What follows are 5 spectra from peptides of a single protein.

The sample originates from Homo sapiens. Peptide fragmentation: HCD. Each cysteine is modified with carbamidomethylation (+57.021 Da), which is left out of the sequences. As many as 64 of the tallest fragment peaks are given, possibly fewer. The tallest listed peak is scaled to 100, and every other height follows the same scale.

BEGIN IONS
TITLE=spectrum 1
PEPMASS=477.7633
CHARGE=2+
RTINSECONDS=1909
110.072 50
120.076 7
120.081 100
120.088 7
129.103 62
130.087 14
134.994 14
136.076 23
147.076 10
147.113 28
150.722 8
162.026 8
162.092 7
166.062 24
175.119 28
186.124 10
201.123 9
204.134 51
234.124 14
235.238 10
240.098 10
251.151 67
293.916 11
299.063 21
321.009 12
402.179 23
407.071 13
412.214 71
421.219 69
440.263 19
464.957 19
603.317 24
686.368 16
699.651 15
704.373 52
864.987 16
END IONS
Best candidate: IHTYHVGK, almost certain
Annotated peaks:
imm. H 110.072
y1-H2O 129.103
y1-NH3 130.087
imm. Y 136.076
y1 147.113
y2-H2O 186.124
y2 204.134
b2 251.151
int(HTY) 402.179
y7-H2O^2 412.214
y7^2 421.219
y4 440.263
y6-H2O 686.368
y6 704.373

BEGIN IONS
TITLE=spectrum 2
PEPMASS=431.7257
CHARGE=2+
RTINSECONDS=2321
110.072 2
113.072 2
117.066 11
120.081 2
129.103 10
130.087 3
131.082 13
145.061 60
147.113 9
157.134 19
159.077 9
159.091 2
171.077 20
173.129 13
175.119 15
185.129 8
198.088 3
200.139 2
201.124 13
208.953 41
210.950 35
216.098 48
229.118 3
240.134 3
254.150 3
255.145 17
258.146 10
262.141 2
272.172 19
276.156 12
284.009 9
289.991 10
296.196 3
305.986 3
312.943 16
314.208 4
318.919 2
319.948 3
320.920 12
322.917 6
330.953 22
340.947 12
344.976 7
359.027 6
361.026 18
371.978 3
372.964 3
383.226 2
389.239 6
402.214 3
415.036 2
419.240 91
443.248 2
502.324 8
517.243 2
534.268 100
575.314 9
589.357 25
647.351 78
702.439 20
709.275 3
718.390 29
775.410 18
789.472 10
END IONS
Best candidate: SGALDFPR, almost certain
Annotated peaks:
a2 117.066
imm. F 120.081
b2 145.061
int(AL-CO) 157.134
y1 175.119
int(AL) 185.129
b3-H2O 198.088
int(LD-CO) 201.124
b3 216.098
int(LD) 229.118
y2-NH3 255.145
y2 272.172
y3-NH3 402.214
y3 419.240
y4-NH3 517.243
y4 534.268
y5 647.351
y6 718.390
y7 775.410

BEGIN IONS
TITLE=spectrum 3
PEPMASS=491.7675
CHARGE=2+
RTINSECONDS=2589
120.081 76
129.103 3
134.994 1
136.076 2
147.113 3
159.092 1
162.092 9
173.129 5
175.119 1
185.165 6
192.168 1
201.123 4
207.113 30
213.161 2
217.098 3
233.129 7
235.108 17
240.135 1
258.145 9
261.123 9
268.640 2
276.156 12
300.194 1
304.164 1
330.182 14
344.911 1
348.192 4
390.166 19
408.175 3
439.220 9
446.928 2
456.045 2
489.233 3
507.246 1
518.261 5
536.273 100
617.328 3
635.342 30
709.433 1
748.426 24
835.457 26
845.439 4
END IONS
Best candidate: FSIVPYEK, almost certain
Annotated peaks:
imm. F 120.081
y1-H2O 129.103
imm. Y 136.076
y1 147.113
int(SI-CO) 173.129
int(IV-CO) 185.165
int(SI) 201.123
a2 207.113
int(IV) 213.161
b2-H2O 217.098
int(PY-CO) 233.129
b2 235.108
y2-H2O 258.145
int(PY) 261.123
y4^2 268.640
y2 276.156
int(SIV) 300.194
b3-H2O 330.182
b3 348.192
int(PYE) 390.166
y3 439.220
int(VPYE) 489.233
y4-H2O 518.261
y4 536.273
y5-H2O 617.328
y5 635.342
y6 748.426
y7 835.457

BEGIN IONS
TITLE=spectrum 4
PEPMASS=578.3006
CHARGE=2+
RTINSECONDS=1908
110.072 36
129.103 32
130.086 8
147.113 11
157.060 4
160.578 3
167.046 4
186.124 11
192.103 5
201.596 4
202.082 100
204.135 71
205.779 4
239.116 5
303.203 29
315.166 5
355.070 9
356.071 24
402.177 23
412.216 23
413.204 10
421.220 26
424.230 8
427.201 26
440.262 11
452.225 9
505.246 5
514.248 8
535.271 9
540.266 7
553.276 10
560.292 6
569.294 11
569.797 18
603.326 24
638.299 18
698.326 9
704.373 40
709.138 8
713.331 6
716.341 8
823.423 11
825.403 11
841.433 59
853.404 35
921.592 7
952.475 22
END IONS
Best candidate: SNIHTYHVGK, almost certain
Annotated peaks:
imm. H 110.072
y1-H2O 129.103
y1-NH3 130.086
y1 147.113
y2-H2O 186.124
b2 202.082
y2 204.135
int(HT) 239.116
y3 303.203
b3 315.166
int(HTY) 402.177
y7-H2O^2 412.216
y7^2 421.220
a4 424.230
b7^2 427.201
y4 440.262
b4 452.225
b9^2 505.246
b5 553.276
parent-H2O^2 569.294
y5 603.326
b6-H2O 698.326
y6 704.373
b6 716.341
y7-H2O 823.423
a7 825.403
y7 841.433
b7 853.404

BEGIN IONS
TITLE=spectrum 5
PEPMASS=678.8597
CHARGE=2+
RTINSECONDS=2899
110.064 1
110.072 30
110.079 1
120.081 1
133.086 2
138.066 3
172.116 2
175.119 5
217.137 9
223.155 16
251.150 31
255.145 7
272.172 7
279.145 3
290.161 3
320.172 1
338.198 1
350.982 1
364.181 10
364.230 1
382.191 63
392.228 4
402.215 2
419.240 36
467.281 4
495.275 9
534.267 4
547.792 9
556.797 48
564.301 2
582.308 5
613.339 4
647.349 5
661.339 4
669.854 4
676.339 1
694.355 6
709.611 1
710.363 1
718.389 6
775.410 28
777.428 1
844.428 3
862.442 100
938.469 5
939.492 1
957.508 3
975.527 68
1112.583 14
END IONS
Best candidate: MLHLSGALDFPR, almost certain
Annotated peaks:
imm. H 110.072
imm. F 120.081
y1 175.119
a2 217.137
int(LH-CO) 223.155
int(LH) 251.150
y2-NH3 255.145
y2 272.172
b6^2 320.172
b3-H2O 364.181
b3 382.191
y3-NH3 402.215
y3 419.240
a4 467.281
b4 495.275
y4 534.267
y10-H2O^2 547.792
y10^2 556.797
b5-H2O 564.301
b5 582.308
y11^2 613.339
y5 647.349
parent-H2O^2 669.854
b7 710.363
y6 718.389
y7 775.410
y8-H2O 844.428
y8 862.442
b9 938.469
y9-H2O 957.508
y9 975.527
y10 1112.583

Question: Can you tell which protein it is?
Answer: Spermatogenesis-associated serine-rich protein 1 (SPATS1, Q496A3).

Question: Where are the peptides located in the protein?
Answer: SNIHTYHVGK (153-162), IHTYHVGK (155-162), FSIVPYEK (230-237), MLHLSGALDFPR (287-298), SGALDFPR (291-298).

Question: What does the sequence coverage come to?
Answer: Of the 300 residues in the protein, the peptides cover 30, or 10%.